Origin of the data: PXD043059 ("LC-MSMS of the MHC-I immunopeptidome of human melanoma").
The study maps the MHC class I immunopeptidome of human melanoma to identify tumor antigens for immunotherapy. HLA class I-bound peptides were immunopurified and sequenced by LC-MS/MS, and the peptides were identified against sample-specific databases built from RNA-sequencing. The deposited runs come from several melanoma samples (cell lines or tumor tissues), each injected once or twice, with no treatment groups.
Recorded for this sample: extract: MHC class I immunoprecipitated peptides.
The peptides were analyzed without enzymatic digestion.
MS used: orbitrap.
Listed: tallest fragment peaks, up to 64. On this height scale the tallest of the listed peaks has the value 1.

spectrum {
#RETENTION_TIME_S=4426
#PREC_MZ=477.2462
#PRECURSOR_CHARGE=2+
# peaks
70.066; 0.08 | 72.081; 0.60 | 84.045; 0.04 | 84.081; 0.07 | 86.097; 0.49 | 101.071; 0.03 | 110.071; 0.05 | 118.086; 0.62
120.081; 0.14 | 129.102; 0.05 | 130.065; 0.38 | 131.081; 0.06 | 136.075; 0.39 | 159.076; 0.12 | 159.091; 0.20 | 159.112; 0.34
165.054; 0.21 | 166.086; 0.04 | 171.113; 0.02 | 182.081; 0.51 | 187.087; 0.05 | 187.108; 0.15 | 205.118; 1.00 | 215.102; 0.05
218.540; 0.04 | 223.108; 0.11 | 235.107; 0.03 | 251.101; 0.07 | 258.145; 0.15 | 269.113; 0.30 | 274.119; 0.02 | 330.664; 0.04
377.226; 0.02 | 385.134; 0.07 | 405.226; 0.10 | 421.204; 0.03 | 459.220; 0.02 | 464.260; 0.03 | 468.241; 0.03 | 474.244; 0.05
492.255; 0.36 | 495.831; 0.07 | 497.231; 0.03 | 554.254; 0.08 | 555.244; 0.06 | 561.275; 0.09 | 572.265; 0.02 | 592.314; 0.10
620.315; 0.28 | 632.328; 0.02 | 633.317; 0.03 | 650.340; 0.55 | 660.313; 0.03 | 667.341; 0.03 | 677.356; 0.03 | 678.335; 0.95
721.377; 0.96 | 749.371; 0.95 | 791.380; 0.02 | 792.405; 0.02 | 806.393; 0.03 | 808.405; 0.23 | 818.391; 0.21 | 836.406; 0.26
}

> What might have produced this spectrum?
RTFSWASV - 98%

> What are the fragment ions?
y1 (118.086), y2 (205.118), b3 (405.226), b4 (492.255), b5 (678.335), b6 (749.371), b7 (836.406), y2-18 (187.108), y3-18 (258.145), b4-18 (474.244), b5-18^2 (330.664), b7-18 (818.391), a3 (377.226), a4 (464.260), a5 (650.340), a6 (721.377), a7 (808.405), precursor-18^2 (468.241), int. AS-28 (131.081), int. AS (159.076), int. FS (235.107), int. SW (274.119), immonium V (72.081), immonium F (120.081), immonium W (159.091)

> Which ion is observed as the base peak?
You are looking at y2 at m/z 205.118, which corresponds to the last 2 residues (SV), charge 1+.

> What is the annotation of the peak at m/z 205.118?
The peak at m/z 205.118 is the ion y2, which here means the last 2 residues (SV), charge 1+.